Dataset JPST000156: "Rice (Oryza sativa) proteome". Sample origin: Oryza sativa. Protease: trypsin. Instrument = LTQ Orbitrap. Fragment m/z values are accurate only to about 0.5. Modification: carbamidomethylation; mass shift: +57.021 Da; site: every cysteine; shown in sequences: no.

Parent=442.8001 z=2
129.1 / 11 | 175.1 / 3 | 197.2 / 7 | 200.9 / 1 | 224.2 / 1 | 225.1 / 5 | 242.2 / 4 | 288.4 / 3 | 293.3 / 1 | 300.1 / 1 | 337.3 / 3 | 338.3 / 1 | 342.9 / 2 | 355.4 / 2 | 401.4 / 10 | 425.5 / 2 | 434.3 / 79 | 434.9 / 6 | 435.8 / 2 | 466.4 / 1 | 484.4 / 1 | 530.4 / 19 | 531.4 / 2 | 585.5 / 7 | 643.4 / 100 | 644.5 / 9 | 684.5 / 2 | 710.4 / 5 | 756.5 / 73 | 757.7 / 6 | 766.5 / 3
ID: KLLELIR
Assignment confidence: very low
Competing matches: KLIELLR (very low); KLIELIR (very low); KLIEIIR (very low)
Measured neutral mass: 883.586 Da
Explained peaks (top candidate):
- 175.1: y1
- 224.2: b2-H2O
- 225.1: b2-NH3
- 242.2: b2
- 288.4: y2
- 337.3: b3-H2O
- 401.4: y3
- 484.4: b4
- 530.4: y4
- 531.4: y4 iso1
- 643.4: y5
- 644.5: y5 iso1
- 710.4: b6
- 756.5: y6
- 757.7: y6 iso1